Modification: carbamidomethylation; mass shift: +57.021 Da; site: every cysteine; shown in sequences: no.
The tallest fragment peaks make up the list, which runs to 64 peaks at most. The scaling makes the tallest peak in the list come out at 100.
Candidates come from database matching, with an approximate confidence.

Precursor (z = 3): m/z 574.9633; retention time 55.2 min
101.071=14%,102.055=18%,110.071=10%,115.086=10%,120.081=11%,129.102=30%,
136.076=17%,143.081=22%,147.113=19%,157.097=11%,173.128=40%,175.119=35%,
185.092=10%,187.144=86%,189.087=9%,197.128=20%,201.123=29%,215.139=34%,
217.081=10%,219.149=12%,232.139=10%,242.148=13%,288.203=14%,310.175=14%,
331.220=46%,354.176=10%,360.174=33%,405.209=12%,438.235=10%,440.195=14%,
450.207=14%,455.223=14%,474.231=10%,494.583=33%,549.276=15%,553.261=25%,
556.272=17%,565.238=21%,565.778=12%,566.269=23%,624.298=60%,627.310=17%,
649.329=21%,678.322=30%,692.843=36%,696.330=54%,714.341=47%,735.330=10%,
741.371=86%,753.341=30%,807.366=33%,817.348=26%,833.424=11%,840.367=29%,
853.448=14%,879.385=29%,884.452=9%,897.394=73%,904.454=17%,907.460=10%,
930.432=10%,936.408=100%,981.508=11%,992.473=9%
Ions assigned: imm(E) at 102.055, imm(H) at 110.071, a2 at 115.086, b2 at 143.081, y1 at 175.119, b3 at 242.148, y2 at 288.203, y15(3+) at 494.583, y13(2+) at 649.329, y14(2+) at 692.843, y15(2+) at 741.371, y7 at 853.448, y8-17 at 907.460, y9 at 981.508
Interpretation: AAVPSGASTGAHEAVELR
How sure: 0.90
Modified residues: none
Chemical formula: C72H119N23O26
Precursor error: -0.9 ppm
Matched intensity: 21%
Cleavages seen: 8 of 17
Neutral mass: 1721.868 Da
Residues whose order the peaks leave open: G6-T9, G10-A11, H12-E16
Probably mixed in: TPQQTASLGSEADQYK/3 at m/z 575.27, with y1 at 147.113, y2 at 310.175, y3 at 438.235, b4 at 455.223, y4 at 553.261, b5 at 556.272, y5 at 624.298, b6 at 627.310, b7 at 714.341, y6 at 753.341, y7 at 840.367, b9 at 884.452, y8 at 897.394

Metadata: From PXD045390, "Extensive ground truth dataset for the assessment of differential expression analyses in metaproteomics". Cleaved with trypsin. Peptides were fragmented with HCD and the spectra were recorded on Orbitrap Exploris 480.